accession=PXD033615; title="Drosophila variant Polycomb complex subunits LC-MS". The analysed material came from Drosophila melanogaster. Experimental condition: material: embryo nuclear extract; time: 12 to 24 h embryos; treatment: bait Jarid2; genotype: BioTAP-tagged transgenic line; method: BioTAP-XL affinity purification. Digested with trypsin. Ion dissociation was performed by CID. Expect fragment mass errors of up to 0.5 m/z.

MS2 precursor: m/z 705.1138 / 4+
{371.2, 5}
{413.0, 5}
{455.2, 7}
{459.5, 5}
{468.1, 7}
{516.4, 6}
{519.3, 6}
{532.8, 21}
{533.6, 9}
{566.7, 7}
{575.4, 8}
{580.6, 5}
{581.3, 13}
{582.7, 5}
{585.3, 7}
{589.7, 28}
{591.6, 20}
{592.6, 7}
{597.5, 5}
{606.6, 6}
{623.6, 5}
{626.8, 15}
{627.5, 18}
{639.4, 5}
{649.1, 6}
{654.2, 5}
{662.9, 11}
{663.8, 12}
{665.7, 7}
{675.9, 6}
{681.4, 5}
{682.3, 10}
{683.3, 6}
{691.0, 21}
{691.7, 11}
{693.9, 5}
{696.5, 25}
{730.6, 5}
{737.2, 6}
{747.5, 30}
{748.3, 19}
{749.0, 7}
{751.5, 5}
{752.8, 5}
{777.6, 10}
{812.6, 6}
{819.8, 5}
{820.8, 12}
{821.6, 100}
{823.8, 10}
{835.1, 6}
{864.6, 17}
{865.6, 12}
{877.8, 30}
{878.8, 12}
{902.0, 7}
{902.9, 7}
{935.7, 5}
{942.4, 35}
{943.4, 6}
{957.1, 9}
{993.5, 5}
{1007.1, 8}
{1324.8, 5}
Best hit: LNGHQQEQELFLQAFEKPTQIYR [0.99]
Modifications: none; Formula: C127H193N35O38; Monoisotopic mass: 2816.4246 Da; Error: +0.5 ppm; Bonds covered: 9 of 22; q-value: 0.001; Protein's organism: Drosophila melanogaster; Neutral mass: 2816.426 Da
Peak labels:
mz,ion
532.8,b9^2
589.7,b10^2
591.6,y9^2
626.8,y10^2
662.9,b11^2
691.0,y11^2
747.5,y12^2
777.6,y6
820.8,y13^2
877.8,y14^2
942.4,y15^2
957.1,b16^2
1324.8,b11